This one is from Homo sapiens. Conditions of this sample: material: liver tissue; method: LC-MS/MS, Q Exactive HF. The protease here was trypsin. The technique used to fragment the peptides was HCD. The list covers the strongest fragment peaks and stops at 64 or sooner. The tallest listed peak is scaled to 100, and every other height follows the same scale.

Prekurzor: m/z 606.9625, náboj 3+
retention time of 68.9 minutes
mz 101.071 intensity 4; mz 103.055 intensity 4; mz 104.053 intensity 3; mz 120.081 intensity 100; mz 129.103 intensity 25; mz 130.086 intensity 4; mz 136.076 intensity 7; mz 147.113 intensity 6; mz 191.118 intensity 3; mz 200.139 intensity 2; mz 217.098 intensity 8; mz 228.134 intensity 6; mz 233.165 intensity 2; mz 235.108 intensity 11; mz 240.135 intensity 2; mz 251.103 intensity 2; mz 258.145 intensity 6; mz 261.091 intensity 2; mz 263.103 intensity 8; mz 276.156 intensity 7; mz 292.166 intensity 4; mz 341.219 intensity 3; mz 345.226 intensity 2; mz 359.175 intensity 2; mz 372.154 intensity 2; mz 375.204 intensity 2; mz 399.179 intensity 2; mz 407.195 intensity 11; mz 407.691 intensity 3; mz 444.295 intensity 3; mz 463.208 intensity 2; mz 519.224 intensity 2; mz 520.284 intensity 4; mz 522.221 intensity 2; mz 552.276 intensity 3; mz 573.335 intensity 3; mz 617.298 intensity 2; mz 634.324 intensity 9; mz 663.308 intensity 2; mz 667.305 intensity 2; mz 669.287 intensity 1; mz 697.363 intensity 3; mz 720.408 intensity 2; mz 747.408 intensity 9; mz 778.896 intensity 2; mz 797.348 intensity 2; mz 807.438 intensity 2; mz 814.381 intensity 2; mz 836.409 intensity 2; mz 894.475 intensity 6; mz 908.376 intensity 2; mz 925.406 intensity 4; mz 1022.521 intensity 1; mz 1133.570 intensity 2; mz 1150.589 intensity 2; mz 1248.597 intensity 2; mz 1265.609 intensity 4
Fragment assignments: immonium Q (101.071) | immonium M (104.053) | immonium F (120.081) | y1-H2O (129.103) | y1-NH3 (130.086) | immonium Y (136.076) | y1 (147.113) | int(LN-CO) (200.139) | int(LN) (228.134) | a2 (235.108) | y2-H2O (258.145) | int(ME) (261.091) | b2 (263.103) | y2 (276.156) | int(YK) (292.166) | int(LNL) (341.219) | int(NLM) (359.175) | int(DQQ) (372.154) | int(FLN) (375.204) | b6^2 (399.179) | y3 (407.195) | b7^2 (463.208) | int(DQQF) (519.224) | y4 (520.284) | int(DYKD) (522.221) | y5-NH3 (617.298) | y5 (634.324) | b5 (669.287) | y11^2 (697.363) | y6 (747.408) | y12^2 (778.896) | b6 (797.348) | y13^2 (836.409) | y7 (894.475) | b7-NH3 (908.376) | b7 (925.406) | y9-NH3 (1133.570) | y9 (1150.589) | y10-NH3 (1248.597) | y10 (1265.609)
ID: FDYKDQQFLNLMEK (99%)
PTMs: none
Molecular formula: C83H123N19O25S
Calculated mass: 1817.8658 Da
Intensity explained: 86%
Bond coverage: 13 of 13
Residues the ladder does not order: none